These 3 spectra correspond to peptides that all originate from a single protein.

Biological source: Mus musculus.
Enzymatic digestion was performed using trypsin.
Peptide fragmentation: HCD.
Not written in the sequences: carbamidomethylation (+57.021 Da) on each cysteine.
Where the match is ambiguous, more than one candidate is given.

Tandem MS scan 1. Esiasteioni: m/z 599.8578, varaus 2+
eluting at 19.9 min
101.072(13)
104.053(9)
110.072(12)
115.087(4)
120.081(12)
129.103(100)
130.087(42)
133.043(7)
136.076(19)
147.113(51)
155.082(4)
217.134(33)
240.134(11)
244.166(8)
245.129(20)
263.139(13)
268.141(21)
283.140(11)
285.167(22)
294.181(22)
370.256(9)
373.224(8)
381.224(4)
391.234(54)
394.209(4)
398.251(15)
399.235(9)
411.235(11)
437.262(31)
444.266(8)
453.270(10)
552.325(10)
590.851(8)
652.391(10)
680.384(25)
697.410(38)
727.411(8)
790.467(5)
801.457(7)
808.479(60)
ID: QRLPGQKPFK
Conf.: 99%
Annotated peaks: y1-H2O (129.103); b7 (808.479); y3 (391.234); y1 (147.113); y1-NH3 (130.087); internal PF-CO (217.134); b6 (680.384); y2 (294.181); b2 (285.167); b2-NH3 (268.141); internal PF (245.129); b3 (398.251); a1 (101.072); immonium F (120.081); internal PGQ (283.140); internal PGQK (411.235); b5 (552.325); b8 2+ (453.270); a6 (652.391); a3 (370.256); y3-H2O (373.224); p-H2O 2+ (590.851); b8-H2O 2+ (444.266); y7 (801.457); b7-H2O (790.467); internal PG (155.082); b3-NH3 (381.224)

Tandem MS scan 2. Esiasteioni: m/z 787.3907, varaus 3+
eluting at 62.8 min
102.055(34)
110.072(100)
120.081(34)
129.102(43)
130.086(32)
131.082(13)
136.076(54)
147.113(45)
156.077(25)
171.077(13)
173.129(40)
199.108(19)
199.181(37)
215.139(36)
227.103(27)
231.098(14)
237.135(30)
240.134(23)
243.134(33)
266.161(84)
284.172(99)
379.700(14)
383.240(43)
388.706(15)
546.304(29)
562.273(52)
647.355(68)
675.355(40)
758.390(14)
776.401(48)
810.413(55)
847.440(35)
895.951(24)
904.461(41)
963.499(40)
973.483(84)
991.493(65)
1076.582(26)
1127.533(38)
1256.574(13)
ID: GRSFNLTAGSLESTEYTYVHK
Conf.: 99%
Annotated peaks: immonium H (110.072); y2 (284.172); b10-H2O (973.483); y2-H2O (266.161); y5 (647.355); b10 (991.493); y6 (810.413); immonium Y (136.076); b5 (562.273); b7 (776.401); y1 (147.113); y1-H2O (129.102); y3 (383.240); b9 (904.461); a10 (963.499); b6 (675.355); y9 (1127.533); internal LT (215.139); b8 (847.440); immonium E (102.055); immonium F (120.081); internal LE (243.134); y1-NH3 (130.086); internal VH (237.135); y4 (546.304); b7 2+ (388.706); internal TE (231.098); b7-H2O (758.390); b7-H2O 2+ (379.700); y10 (1256.574)

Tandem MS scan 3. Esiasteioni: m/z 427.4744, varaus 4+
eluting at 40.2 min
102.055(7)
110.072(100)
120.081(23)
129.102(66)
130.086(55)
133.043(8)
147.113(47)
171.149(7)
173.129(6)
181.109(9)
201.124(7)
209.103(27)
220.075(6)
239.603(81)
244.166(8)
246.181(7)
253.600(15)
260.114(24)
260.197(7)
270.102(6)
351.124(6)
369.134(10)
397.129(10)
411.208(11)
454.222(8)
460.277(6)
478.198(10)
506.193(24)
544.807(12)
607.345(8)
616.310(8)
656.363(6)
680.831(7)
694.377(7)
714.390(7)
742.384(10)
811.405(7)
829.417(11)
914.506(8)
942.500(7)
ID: HACHLSQRLQESLK
Conf.: 99%
Annotated peaks: immonium H (110.072); y1-H2O (129.102); y1-NH3 (130.086); y1 (147.113); b2 (209.103); b4 (506.193); b4 2+ (253.600); y9 2+ (544.807); b10 3+ (411.208); a4 (478.198); b3 (369.134); a2 (181.109); immonium C(cam) (133.043); b11 3+ (454.222); b10 2+ (616.310); y2 (260.197); b11 2+ (680.831); internal LS (201.124); immonium E (102.055); internal LS-CO (173.129); b3-H2O (351.124)

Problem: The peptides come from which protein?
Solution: Pyridoxal-dependent decarboxylase domain-containing protein 1 (Pdxdc1, Q99K01).

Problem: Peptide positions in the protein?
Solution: HACHLSQRLQESLK (359-372), GRSFNLTAGSLESTEYTYVHK (660-680), QRLPGQKPFK (699-708).

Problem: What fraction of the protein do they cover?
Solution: Together they cover 45 out of 787 residues (6%).